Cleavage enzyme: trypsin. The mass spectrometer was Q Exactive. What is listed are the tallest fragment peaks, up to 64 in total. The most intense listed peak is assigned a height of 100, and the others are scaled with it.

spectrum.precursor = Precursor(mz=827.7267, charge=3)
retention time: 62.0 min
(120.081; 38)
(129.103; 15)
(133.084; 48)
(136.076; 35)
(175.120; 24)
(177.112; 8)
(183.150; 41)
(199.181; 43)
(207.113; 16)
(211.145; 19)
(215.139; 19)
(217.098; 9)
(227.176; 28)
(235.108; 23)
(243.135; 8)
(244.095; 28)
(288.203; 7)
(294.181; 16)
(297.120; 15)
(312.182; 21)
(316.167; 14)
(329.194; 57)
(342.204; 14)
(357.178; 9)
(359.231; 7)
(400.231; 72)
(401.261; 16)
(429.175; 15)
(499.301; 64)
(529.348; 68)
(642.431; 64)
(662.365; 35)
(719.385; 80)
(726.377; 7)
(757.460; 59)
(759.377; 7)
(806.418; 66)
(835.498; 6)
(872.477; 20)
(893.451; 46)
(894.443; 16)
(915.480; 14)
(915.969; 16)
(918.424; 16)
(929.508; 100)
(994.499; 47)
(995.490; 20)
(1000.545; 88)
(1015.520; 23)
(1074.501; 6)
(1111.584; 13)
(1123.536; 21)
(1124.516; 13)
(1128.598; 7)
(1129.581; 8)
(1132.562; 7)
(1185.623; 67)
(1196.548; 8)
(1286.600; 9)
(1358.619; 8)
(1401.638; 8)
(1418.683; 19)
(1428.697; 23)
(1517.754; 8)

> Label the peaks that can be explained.
y(1) +R	175.120
y(3) +PG	329.194
y(4) +A	400.231
y(5) +V	499.301
y(6) +Y	662.365
y(7) +G	719.385
y(8) +S	806.418
y(9) +S	893.451
y(10) +T	994.499
y(11) +E	1123.536
y(12) +Y	1286.600
y(13) +D	1401.638
y(19) 2+	1074.501
b(2) +FS	235.108
b(11)	1358.619
b(2)-H2O	217.098
b(3)-H2O	316.167
a(2)	207.113
internal-ENI	357.178
imm. F	120.081
imm. Y	136.076

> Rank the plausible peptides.
FSVENIFDKDYETSSGYVAPGR
Match confidence: 0.99
Lower-ranked matches: -

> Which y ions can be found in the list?
y1, y3, y4, y5, y6, y7, y8, y9, y10, y11, y12, y13 and y19.

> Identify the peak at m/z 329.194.
m/z 329.194: y(3), the last 3 residues (PGR), charge 1+.

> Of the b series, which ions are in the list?
b2 and b11.